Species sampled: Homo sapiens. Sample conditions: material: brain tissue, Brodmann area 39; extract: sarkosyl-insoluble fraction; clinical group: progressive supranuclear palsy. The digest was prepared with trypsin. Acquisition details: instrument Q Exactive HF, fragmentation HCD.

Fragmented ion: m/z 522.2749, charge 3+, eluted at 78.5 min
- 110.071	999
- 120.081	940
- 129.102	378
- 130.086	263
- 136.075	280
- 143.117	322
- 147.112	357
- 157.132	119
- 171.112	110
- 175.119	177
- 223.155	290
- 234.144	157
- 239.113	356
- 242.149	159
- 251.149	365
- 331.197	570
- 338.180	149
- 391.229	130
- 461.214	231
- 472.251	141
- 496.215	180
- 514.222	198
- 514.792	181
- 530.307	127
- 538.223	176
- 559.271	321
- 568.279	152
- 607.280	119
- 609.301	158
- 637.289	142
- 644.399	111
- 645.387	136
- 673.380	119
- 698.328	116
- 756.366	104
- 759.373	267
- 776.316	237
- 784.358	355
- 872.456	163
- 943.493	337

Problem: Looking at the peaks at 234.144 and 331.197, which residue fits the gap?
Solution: The interval measures 97.053 and matches proline (P), residue mass 97.053.

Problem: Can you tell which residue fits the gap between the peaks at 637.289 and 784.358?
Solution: Spacing 147.069 -> phenylalanine (F), residue mass 147.068.

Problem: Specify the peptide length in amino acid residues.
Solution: Number of residues: 14.

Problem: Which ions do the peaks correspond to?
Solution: 147.112 y1 | 234.144 y2 | 331.197 y3 | 644.399 y6 | 391.229 y7(2+) | 251.149 b2 | 538.223 b5 | 637.289 b6 | 784.358 b7 | 461.214 b8(2+) | 568.279 b10(2+) | 129.102 y1-H2O | 130.086 y1-NH3 | 559.271 b10-H2O(2+) | 223.155 a2 | 338.180 a3 | 609.301 a6 | 756.366 a7 | 110.071 immonium H | 120.081 immonium F

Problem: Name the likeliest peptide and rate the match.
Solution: HLDGDVFHLTVPSK
Confidence: 99%

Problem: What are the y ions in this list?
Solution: y1, y2, y3, y6 and y7.

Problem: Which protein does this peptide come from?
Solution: Versican core protein (VCAN, P13611), residues 247 to 260.

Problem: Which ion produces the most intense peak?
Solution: The signal at m/z 110.071 corresponds to immonium H, namely the immonium ion of histidine.